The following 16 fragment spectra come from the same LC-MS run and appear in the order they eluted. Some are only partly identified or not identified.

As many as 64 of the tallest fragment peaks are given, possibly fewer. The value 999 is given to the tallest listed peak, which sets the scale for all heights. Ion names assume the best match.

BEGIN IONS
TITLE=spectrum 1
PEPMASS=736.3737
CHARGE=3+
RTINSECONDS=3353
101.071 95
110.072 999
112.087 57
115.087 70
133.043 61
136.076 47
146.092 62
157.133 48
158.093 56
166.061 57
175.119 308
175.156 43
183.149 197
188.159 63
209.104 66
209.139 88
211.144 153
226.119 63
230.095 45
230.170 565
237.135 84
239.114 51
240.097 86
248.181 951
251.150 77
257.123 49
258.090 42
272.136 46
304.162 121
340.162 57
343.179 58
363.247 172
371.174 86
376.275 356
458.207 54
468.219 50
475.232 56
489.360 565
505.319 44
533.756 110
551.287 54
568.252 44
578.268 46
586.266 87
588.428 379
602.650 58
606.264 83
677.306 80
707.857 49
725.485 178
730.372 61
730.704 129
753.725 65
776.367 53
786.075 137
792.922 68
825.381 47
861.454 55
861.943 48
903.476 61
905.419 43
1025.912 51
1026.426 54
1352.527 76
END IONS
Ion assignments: a1 (101.071), imm H (110.072), imm C(cam) (133.043), int. HA (209.104), int. HV-28 (209.139), whole tag (230.170), int. HV (237.135), b2-18 (239.114), b2-17 (240.097), int. IH (251.150), b2 (257.123), b3-18 (340.162), y4^2 (363.247), y1 (376.275), b4-18 (468.219), y2 (489.360), y3 (588.428), b5-17 (606.264), b6-17 (677.306), y10^2 (707.857), y4 (725.485), p-18^3 (730.372), p-17^3 (730.704), b7-17 (776.367), y12^2 (792.922), b8-17 (905.419), b12-17 (1352.527)
Peptide matches:
1) QQTQHAVEGDC[+57.0215]DIHVLK[+229.1629]: 99%
PTMs: carbamidomethylation on C11 and a TMT 6/10/11-plex tag on K17 | Chemical formula: C90[13C]4H152N27[15N]O31S | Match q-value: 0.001 | From protein: Alpha-2-HS-glycoprotein (AHSG, P12763) | Residues: 104-120

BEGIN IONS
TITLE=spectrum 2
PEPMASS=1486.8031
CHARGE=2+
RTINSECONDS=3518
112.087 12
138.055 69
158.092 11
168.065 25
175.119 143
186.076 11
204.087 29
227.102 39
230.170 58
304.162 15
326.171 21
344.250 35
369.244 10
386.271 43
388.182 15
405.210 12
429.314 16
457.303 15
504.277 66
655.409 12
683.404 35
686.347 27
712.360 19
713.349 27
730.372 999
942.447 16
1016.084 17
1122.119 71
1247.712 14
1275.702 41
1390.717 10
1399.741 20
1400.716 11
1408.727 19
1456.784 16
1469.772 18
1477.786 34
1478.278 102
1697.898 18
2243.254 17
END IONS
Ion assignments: imm R-17 (112.087), y1-17 (158.092), y1 (175.119), int. PE (227.102), whole tag (230.170), y2 (304.162), int. PEV (326.171), b1 (386.271), y3-17 (388.182), y3 (405.210), a2 (429.314), b2 (457.303), y4 (504.277), a4 (655.409), b4 (683.404), y6-18 (712.360), y6-17 (713.349), y6 (730.372), y8 (942.447), b16^2 (1016.084), b18^2 (1122.119), a10 (1247.712), b10 (1275.702), b23^2 (1399.741), p-18^2 (1477.786), p-17^2 (1478.278), y14 (1697.898)
Peptide matches:
1) [+229.1629]-RAPELGHGVEGGNVAK[+229.1629]PDPEVTER: 90%
PTMs: a TMT 6/10/11-plex tag on the N-terminus and a TMT 6/10/11-plex tag on K16 | Chemical formula: C122[13C]8H212N36[15N]2O41 | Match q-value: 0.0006 | From protein: Hemopexin (HPX, Q3SZV7) | Residues: 28-51 | Cleavage: one end was not made by the enzyme

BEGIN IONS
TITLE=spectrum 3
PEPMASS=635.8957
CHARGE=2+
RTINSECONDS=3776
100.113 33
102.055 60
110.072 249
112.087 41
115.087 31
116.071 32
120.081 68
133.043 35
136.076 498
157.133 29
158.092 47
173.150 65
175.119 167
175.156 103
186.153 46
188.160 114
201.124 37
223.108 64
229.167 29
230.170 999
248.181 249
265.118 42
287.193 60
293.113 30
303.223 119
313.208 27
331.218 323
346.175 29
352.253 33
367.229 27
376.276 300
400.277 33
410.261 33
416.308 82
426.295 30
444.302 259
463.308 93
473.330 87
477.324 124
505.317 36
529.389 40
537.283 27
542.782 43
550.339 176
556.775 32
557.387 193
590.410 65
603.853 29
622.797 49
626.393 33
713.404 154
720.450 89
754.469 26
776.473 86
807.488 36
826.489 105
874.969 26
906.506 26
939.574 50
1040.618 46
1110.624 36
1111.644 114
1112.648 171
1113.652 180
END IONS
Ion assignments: imm R-17 (112.087), y1-17 (158.092), y1 (175.119), whole tag (230.170), a1 (303.223), y2-18 (313.208), b1 (331.218), y3-18 (410.261), a2 (416.308), b2-18 (426.295), b2 (444.302), a3 (529.389), b3 (557.387), p-18^2 (626.393), y6 (713.404), y7 (826.489), b7 (939.574)
Peptide matches:
1) [+229.1629]-TLLVADPRR via the M+1 peak: 90%
2) [+229.1629]-TLLVAPDRR via the M+1 peak: 5%
The order of two neighbouring residues is in doubt.
PTMs: a TMT 6/10/11-plex tag on the N-terminus | Chemical formula: C53[13C]4H101N16[15N]O15 | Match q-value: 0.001

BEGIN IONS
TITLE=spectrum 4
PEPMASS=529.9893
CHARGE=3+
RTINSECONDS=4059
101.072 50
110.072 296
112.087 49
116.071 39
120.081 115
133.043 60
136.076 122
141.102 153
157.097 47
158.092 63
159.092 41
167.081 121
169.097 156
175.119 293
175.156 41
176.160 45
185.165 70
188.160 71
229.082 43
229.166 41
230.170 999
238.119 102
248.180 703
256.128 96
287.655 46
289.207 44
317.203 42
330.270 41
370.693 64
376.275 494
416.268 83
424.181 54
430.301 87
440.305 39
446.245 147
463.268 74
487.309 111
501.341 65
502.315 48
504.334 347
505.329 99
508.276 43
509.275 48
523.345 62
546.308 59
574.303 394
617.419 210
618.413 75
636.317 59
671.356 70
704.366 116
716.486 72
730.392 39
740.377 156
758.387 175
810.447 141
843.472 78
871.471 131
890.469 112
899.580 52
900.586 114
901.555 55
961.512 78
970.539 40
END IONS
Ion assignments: imm Q (101.072), whole tag (230.170), a1 (289.207), b1 (317.203), y1 (376.275), b2 (446.245), y2-17 (487.309), y2 (504.334), a3 (546.308), b3 (574.303), y3 (617.419), b4 (671.356), y4 (716.486), a5 (730.392), b5-18 (740.377), b5 (758.387), a6 (843.472), b6 (871.471), y6-17 (899.580), y6-17 M+1 (900.586), b7 (970.539)
Peptide matches:
1) [+229.1629]-SEQPSLVIQK[+229.1629] via the M+1 peak: 99%
PTMs: a TMT 6/10/11-plex tag on the N-terminus and a TMT 6/10/11-plex tag on K10 | Chemical formula: C65[13C]8H125N15[15N]2O21 | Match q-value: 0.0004 | From protein: Apolipoprotein B (APOB, E1BNR0) | Residues: 513-522

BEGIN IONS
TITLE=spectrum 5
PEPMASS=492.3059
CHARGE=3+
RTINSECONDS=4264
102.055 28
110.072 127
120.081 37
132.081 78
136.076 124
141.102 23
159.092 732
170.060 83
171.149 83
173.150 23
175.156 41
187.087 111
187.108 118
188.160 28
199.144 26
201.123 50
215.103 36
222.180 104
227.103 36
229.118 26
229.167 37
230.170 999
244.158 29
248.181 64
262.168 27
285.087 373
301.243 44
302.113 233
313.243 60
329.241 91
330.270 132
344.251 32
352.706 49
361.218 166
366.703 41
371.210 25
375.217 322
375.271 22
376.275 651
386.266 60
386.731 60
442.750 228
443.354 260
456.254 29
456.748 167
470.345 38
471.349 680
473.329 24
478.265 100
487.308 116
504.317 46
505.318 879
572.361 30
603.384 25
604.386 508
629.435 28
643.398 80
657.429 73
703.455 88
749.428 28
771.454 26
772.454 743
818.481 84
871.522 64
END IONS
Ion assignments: imm E (102.055), imm W (159.092), int. VV-28 (171.149), int. DV-28 (187.108), int. VV (199.144), int. VE-28 (201.123), int. DV (215.103), int. VE (229.118), whole tag (230.170), y2-18^2 (244.158), int. WD (302.113), a1 (330.270), y1 (376.275), b4^2 (386.731), a2 (443.354), b2 (471.349), y2-18 (487.308), y2 (505.318), y3 (604.386), a3 (629.435), b3 (657.429), y4 (703.455), b4 (772.454), y5 (818.481), b5 (871.522)
Peptide matches:
1) K[+229.1629]IWDVVEK[+229.1629]: 90%
PTMs: a TMT 6/10/11-plex tag on K1 and a TMT 6/10/11-plex tag on K8 | Chemical formula: C64[13C]8H117N13[15N]2O17 | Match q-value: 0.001 | From protein: Complement C3 (C3, Q2UVX4) | Residues: 613-620

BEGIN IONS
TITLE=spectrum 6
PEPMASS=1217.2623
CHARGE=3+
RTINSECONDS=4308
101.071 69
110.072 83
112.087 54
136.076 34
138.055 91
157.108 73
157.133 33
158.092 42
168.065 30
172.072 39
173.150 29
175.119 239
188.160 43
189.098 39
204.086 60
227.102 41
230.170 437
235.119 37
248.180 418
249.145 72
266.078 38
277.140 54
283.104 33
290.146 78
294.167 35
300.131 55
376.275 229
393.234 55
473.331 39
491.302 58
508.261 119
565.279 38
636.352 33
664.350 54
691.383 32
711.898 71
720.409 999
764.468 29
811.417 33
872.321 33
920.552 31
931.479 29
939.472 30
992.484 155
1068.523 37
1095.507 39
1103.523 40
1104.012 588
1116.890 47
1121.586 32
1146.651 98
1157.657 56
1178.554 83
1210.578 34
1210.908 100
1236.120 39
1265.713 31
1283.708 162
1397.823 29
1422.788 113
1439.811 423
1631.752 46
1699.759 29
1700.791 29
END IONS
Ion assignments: imm Q (101.071), imm H (110.072), imm R-17 (112.087), imm Y (136.076), y1-18 (157.108), y1-17 (158.092), y1 (175.119), whole tag (230.170), y8 (992.484), y10 (1178.554), p-18^3 (1210.578), p-17^3 (1210.908), y14 (1631.752)
Peptide matches:
1) [+229.1629]-NGQPESEDK[+229.1629]YHTTAPQLDADGSYFLYSR via the M+2 peak: 45%
2) [+229.1629]-N[+0.9840]GQPESEDK[+229.1629]YHTTAPQLDADGSYFLYSR via the M+1 peak: 10%
Deamidation and a 13C precursor both add about 1 Da.

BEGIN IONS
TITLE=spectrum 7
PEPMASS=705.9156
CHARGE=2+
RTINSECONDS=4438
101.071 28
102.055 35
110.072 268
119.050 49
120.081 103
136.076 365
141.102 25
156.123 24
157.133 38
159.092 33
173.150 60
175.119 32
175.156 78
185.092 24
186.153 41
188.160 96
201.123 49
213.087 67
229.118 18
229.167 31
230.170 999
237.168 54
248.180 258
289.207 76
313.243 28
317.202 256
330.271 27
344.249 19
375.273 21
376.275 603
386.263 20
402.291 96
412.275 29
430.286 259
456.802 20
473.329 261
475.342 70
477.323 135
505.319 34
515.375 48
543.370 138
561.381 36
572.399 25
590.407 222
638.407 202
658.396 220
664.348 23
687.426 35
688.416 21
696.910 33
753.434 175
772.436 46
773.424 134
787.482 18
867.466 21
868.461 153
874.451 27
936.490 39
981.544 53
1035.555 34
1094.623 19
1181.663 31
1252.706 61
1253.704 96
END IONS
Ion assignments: imm Y (136.076), int. IN[+0.9840]-28 (201.123), int. IN[+0.9840] (229.118), whole tag (230.170), a1 (289.207), b1 (317.202), y1 (376.275), a2 (402.291), b2-18 (412.275), b2 (430.286), y2 (475.342), a3 (515.375), b3 (543.370), y3 (638.407), b4 (658.396), p-18^2 (696.910), y4 (753.434), b5 (773.424), y5 (868.461), b6 (936.490), y6 (981.544), b7 (1035.555), y7 (1094.623)
Peptide matches:
1) [+229.1629]-SLIN[+0.9840]DYVK[+229.1629]: 99%
PTMs: a TMT 6/10/11-plex tag on the N-terminus, deamidation on N4 and a TMT 6/10/11-plex tag on K8 | Chemical formula: C59[13C]8H109N11[15N]2O19 | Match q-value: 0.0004

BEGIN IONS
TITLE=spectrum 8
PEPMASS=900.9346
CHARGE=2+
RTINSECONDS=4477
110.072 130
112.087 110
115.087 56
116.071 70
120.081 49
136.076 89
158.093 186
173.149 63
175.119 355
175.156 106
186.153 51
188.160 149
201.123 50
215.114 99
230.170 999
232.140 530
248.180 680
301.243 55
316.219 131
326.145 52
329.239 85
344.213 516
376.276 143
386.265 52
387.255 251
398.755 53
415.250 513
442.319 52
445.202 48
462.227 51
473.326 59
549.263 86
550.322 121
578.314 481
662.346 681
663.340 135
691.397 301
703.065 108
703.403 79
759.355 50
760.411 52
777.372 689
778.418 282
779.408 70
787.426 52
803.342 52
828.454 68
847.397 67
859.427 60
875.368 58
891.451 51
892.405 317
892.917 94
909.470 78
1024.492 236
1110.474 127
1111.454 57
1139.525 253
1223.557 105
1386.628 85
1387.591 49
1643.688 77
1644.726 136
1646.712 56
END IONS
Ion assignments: imm R-17 (112.087), imm Y (136.076), y1-17 (158.093), y1 (175.119), int. LS (201.123), y2-17 (215.114), whole tag (230.170), y2 (232.140), a1 (316.219), b1 (344.213), a2 (387.255), b2 (415.250), y4-17 (445.202), y4 (462.227), y5 (549.263), a3 (550.322), b3 (578.314), y6 (662.346), b4 (691.397), y7 (777.372), y8-17 (875.368), y8 (892.405), b6 (909.470), b7 (1024.492), y10 (1110.474), b8 (1139.525), y11 (1223.557), y12 (1386.628)
Peptide matches:
1) [+229.1629]-NAYLSMN[+0.9840]DISTEGR: 99%
PTMs: a TMT 6/10/11-plex tag on the N-terminus and deamidation on N7 | Chemical formula: C72[13C]4H122N19[15N]O28S | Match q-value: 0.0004 | From protein: Conglutinin (CGN1, P23805) | Residues: 304-317

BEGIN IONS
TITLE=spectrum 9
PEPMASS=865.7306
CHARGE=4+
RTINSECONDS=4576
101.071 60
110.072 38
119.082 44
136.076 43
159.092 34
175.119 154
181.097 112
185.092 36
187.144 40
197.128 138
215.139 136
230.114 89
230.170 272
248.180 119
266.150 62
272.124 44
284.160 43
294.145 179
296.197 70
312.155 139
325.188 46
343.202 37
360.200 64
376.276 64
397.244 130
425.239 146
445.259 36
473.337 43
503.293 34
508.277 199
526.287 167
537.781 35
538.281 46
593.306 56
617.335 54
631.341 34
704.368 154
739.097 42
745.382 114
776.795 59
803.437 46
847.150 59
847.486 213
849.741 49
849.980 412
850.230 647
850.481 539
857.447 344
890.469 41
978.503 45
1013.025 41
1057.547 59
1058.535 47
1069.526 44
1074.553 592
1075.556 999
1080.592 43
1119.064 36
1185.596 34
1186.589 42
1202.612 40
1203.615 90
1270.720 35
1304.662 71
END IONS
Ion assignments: imm Q (101.071), imm Y (136.076), imm W (159.092), y1 (175.119), whole tag (230.170), b3 (445.259), y4 (503.293), b4 (631.341), b5 (745.382), y7 (857.447), y9 (1069.526)
Peptide matches:
1) [+229.1629]-SAGWNIPMAK[+229.1629]LYK[+229.1629]ELPDPQESIQR via the M+1 peak: 70%

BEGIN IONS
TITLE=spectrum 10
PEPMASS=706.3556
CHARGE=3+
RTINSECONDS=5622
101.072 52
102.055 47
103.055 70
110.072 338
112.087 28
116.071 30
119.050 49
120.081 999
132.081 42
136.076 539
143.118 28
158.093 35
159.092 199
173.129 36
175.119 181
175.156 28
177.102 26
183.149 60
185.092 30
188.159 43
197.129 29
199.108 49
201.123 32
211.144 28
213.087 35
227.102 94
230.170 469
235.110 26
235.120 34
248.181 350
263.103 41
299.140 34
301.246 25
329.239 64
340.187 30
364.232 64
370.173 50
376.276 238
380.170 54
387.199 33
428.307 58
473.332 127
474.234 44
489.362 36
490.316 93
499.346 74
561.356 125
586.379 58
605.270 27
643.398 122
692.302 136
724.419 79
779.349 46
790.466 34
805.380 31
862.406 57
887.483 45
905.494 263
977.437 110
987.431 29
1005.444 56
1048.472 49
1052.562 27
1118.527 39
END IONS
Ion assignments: imm R-17 (112.087), imm F (120.081), y1-17 (158.093), y1 (175.119), whole tag (230.170), a1 (301.246), b1 (329.239), y3-17 (370.173), y3 (387.199), b2 (428.307), y4 (474.234), b3 (499.346), b4 (586.379), b5 (643.398), b6 (790.466), b7-18 (887.483), b7 (905.494), b8 (1052.562)
Peptide matches:
1) [+229.1629]-VVASGFDFANGISM[+15.9949]SPDR via the M+2 peak: 95%
PTMs: a TMT 6/10/11-plex tag on the N-terminus and oxidation on M14 | Chemical formula: C89[13C]4H144N23[15N]O30S | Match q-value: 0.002 | From protein: Paraoxonase (PON1, Q2KIW1) | Residues: 215-232

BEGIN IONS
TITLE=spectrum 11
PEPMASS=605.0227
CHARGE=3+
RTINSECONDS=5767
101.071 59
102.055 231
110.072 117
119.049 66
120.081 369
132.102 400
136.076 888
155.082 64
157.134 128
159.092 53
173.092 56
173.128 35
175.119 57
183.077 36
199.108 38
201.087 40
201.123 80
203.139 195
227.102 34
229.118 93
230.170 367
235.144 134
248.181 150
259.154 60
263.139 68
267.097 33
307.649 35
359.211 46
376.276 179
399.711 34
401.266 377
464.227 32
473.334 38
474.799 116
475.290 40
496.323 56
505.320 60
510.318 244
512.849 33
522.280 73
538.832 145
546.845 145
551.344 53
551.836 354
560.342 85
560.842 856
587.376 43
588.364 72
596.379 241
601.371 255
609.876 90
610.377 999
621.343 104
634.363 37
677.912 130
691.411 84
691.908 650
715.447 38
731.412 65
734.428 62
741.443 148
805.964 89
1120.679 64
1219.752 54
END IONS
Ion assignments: imm E (102.055), imm F (120.081), y1 (132.102), imm Y (136.076), int. AT-18 (155.082), int. AT (173.092), int. TV-28 (173.128), int. EA-18 (183.077), int. EA (201.087), int. TV (201.123), y2 (203.139), int. VE (229.118), whole tag (230.170), int. VY-28 (235.144), int. VY (263.139), b3^2 (401.266), b4^2 (474.799), b5^2 (510.318), b6-18^2 (551.836), b6^2 (560.842), b7-18^2 (601.371), b7^2 (610.377), b8^2 (691.908), b9^2 (741.443), b10^2 (805.964), b6 (1120.679), b7 (1219.752)
Peptide matches:
1) [+229.1629]-VK[+229.1629]DFATVYVEAI: 99%
PTMs: a TMT 6/10/11-plex tag on the N-terminus and a TMT 6/10/11-plex tag on K2 | Chemical formula: C80[13C]8H139N15[15N]2O23 | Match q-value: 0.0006 | From protein: Apolipoprotein A-I (APOA1, P15497) | Residues: 34-45 | Cleavage: one end was not made by the enzyme

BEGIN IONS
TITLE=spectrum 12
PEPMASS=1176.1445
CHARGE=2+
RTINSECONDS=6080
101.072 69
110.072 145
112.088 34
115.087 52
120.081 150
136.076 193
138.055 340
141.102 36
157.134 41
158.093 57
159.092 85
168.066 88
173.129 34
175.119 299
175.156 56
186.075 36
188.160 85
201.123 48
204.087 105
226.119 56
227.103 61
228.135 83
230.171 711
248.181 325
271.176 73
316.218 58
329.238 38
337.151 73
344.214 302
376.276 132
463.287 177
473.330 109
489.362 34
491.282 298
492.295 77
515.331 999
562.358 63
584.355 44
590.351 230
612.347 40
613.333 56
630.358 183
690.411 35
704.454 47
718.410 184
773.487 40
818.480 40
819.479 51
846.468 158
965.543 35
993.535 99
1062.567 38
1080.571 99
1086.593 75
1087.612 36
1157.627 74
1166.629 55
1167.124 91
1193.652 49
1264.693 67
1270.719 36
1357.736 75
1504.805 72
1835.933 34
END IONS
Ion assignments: imm Q (101.072), imm R-17 (112.088), imm F (120.081), y1-17 (158.093), int. SL-28 (173.129), y1 (175.119), int. SL (201.123), int. VQ (228.135), whole tag (230.171), y2-17 (271.176), a1 (316.218), b1 (344.214), a2 (463.287), b2 (491.282), y5 (515.331), a3 (562.358), b3 (590.351), y6-17 (613.333), y6 (630.358), a4 (690.411), b4 (718.410), b5 (846.468), a6 (965.543), b6 (993.535), b7-18 (1062.567), b7 (1080.571), y11 (1086.593), y12 (1157.627), p-18^2 (1166.629), p-17^2 (1167.124), b8 (1193.652), b9 (1264.693), y13 (1270.719), y14 (1357.736), y15 (1504.805)
Peptide matches:
1) [+229.1629]-NFVQQFSLAGATNLN[+0.9840]GGLLR via the M+1 peak: 90%
PTMs: a TMT 6/10/11-plex tag on the N-terminus and deamidation on N15 | Chemical formula: C102[13C]4H169N28[15N]O31 | From protein: Inter-alpha-trypsin inhibitor heavy chain H1 (ITIH1, Q0VCM5) | Residues: 352-371

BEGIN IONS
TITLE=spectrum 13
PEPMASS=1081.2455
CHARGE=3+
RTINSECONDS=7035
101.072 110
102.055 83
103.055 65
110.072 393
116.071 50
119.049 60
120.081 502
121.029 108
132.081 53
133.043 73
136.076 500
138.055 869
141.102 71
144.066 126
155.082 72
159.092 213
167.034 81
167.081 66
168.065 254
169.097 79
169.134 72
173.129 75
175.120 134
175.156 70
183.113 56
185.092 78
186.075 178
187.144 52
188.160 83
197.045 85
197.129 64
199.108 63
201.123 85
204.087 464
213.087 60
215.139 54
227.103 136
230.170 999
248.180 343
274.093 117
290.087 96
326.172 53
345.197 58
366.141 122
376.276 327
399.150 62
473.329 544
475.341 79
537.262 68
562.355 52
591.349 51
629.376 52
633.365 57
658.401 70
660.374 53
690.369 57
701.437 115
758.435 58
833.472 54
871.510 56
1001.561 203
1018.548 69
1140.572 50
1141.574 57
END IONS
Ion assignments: imm F (120.081), imm C(cam) (133.043), imm Y (136.076), whole tag (230.170), y1 (376.276), y2 (473.329), y3 (633.365), b5 (758.435), y5 (833.472), b6 (871.510), y7 (1001.561), y19-18^2 (1141.574)
Peptide matches:
1) [+229.1629]-NFPAVLAGSLYTM[+15.9949]SSQ[+0.9840]LTLPASLC[+57.0215]PK[+229.1629]: 15%
2) [+229.1629]-N[+0.9840]FPAVLAGSLYTM[+15.9949]SSQLTLPASLC[+57.0215]PK[+229.1629]: 15%
3) [+229.1629]-NFPAVLAGSLYTM[+15.9949]SSQLTLPASLC[+57.0215]PK[+229.1629] via the M+1 peak: 10%
Deamidation and a 13C precursor both add about 1 Da.

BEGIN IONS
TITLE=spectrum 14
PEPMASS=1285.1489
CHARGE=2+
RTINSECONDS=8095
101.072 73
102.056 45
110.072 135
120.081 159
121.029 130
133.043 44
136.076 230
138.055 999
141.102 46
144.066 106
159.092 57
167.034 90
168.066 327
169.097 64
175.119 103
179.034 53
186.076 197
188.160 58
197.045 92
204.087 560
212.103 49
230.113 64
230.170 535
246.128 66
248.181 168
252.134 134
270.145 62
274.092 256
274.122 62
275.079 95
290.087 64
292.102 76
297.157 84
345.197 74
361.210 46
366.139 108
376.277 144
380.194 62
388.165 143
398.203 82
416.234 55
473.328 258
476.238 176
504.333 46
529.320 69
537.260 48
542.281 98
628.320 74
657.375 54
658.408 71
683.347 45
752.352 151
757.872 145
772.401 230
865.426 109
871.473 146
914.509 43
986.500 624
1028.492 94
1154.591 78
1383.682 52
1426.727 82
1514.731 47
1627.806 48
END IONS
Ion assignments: imm Q (101.072), imm F (120.081), imm C(cam) (133.043), imm Y (136.076), whole tag (230.170), int. PAT-18 (252.134), int. PAT (270.145), b1 (345.197), int. LNC[+57.0215] (388.165), int. PATQ (398.203), b2 (416.234), b3 (529.320), b4 (657.375), b5 (772.401), b6 (871.473), b7 (986.500), b9 (1154.591), b11 (1383.682), b12 (1514.731), b13 (1627.806)
Peptide matches:
1) [+229.1629]-DALQDVDPATQMLLLNC[+57.0215]LYF: 99%
PTMs: a TMT 6/10/11-plex tag on the N-terminus and carbamidomethylation on C17 | Chemical formula: C112[13C]4H182N25[15N]O35S2 | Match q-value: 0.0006 | From protein: Serpin family D member 1 (SERPIND1, F6R4P6) | Residues: 343-362 | Cleavage: one end was not made by the enzyme

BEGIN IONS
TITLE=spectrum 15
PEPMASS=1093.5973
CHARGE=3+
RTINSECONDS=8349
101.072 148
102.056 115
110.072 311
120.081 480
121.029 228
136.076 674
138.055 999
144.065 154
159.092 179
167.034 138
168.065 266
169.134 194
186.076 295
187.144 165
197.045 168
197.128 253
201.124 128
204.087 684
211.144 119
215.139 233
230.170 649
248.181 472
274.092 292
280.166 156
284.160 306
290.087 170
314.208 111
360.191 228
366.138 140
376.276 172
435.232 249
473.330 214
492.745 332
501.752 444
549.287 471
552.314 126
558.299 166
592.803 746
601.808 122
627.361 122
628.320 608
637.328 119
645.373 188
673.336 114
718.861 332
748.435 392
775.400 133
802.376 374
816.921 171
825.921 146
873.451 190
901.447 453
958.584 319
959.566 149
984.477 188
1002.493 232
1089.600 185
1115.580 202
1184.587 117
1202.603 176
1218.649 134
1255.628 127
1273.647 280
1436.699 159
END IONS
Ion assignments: imm E (102.056), imm H (110.072), imm Y (136.076), whole tag (230.170), y3 (314.208), int. PVTH (435.232), y5 (552.314), int. PLPVTH (645.373), b5 (673.336), y7 (748.435), b6 (802.376), a7 (873.451), b7 (901.447), y9 (958.584), b8-18 (984.477), b8 (1002.493), y10 (1089.600), b9 (1115.580), b10-18 (1184.587), b10 (1202.603), y11 (1218.649), b11-18 (1255.628), b11 (1273.647), b12 (1436.699)
Peptide matches:
1) [+229.1629]-GGVDDEVTLSAYITIALLEMPLPVTHPVV: 98%
PTMs: a TMT 6/10/11-plex tag on the N-terminus | Chemical formula: C147[13C]4H245N32[15N]O45S | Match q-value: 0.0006 | From protein: Alpha-2-macroglobulin (A2M, Q7SIH1) | Residues: 1130-1158 | Cleavage: one end was not made by the enzyme

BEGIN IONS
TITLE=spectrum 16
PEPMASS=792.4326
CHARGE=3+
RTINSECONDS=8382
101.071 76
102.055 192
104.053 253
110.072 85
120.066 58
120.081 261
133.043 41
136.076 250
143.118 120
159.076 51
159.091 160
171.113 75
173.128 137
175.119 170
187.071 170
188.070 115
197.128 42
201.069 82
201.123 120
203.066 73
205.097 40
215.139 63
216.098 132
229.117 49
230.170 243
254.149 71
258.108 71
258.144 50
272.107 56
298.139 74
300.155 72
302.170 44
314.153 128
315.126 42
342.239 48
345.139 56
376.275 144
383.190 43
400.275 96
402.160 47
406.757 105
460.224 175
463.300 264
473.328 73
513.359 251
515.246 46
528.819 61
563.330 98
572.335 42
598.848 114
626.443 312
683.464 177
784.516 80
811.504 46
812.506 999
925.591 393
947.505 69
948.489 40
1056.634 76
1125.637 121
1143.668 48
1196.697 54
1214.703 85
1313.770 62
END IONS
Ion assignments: imm Q (101.071), y1-18 (102.055), imm M (104.053), y1 (120.066), int. IG-28 (143.118), int. SA (159.076), int. IG (171.113), int. LS-28 (173.128), int. GE (187.071), int. LS (201.123), int. DS (203.066), y2-18 (215.139), int. SQ (216.098), int. ID (229.117), whole tag (230.170), int. QE (258.108), int. SAV (258.144), int. IGE (300.155), y3-18 (302.170), int. SQE (345.139), b2 (400.275), int. SQEG (402.160), b3 (513.359), b4 (626.443), b5 (683.464), a6 (784.516), b6 (812.506), b7 (925.591), b8 (1056.634), b9 (1143.668), b10-18 (1196.697), b10 (1214.703), b11 (1313.770)
Peptide matches:
1) [+229.1629]-GLLIGEIMSAVLSQEGIDSLT: 99%
PTMs: a TMT 6/10/11-plex tag on the N-terminus | Chemical formula: C101[13C]4H180N23[15N]O35S | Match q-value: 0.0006 | From protein: Complement component 5 (C5, A0A0F6QMJ3) | Residues: 981-1001 | Cleavage: one end was not made by the enzyme

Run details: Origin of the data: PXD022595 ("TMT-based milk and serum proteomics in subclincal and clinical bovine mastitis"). Origin (species): Bos taurus. Naturally occurring bovine mastitis was studied by quantifying milk and serum proteome changes in healthy cows, cows with subclinical mastitis and cows with clinical mastitis. Samples from individual cows were TMT sixplex labelled together with a pooled internal standard and analysed by shotgun LC-MS/MS; these runs are the serum sets. Sample conditions: material: serum. Digestion enzyme: trypsin. Acquisition was done on Q Exactive.